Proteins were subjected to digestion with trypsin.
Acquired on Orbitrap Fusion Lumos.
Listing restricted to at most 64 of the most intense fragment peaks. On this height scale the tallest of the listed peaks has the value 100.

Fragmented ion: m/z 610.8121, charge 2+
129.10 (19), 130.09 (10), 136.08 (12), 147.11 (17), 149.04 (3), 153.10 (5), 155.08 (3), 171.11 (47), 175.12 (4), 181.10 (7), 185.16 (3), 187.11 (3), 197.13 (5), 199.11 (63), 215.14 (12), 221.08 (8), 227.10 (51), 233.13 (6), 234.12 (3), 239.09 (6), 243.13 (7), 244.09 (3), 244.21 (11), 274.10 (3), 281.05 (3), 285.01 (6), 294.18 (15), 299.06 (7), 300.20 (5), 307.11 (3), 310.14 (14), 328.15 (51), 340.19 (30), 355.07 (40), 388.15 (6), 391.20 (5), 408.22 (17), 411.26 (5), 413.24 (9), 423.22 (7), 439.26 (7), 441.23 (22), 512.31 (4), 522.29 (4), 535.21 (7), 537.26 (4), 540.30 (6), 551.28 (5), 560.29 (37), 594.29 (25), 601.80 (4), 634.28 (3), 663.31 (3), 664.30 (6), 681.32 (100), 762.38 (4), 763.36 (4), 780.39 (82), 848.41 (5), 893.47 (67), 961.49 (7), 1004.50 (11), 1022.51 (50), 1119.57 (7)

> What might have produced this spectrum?
TPELVSGENFK (secure)

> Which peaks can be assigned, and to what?
681.32  y6
780.39  y7
893.47  y8
199.11  b2
227.10  internal PE
328.15  b3
1022.51  y9
171.11  a2
560.29  y10++
340.19  internal PEL
594.29  y5
441.23  b4
129.10  y1-H2O
408.22  y3
147.11  y1
294.18  y2
310.14  b3-H2O
215.14  internal EL-CO
1004.50  y9-H2O
130.09  y1-NH3
413.24  a4
439.26  internal PELV
423.22  b4-H2O
181.10  b2-H2O
243.13  internal EL
1119.57  y10
540.30  b5
388.15  internal SGEN
664.30  y6-NH3
551.28  y10-H2O++
391.20  y3-NH3
763.36  y7-NH3
601.80  precursor-H2O++
762.38  y7-H2O
522.29  b5-H2O
537.26  y4
512.31  a5
663.31  y6-H2O
187.11  internal VS
244.09  internal EN
274.10  internal SGE

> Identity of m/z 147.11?
Assignment for m/z 147.11: y1, i.e. the last residue (K), charge 1+.

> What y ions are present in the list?
y1, y2, y3, y4, y5, y6, y7, y8, y9 and y10.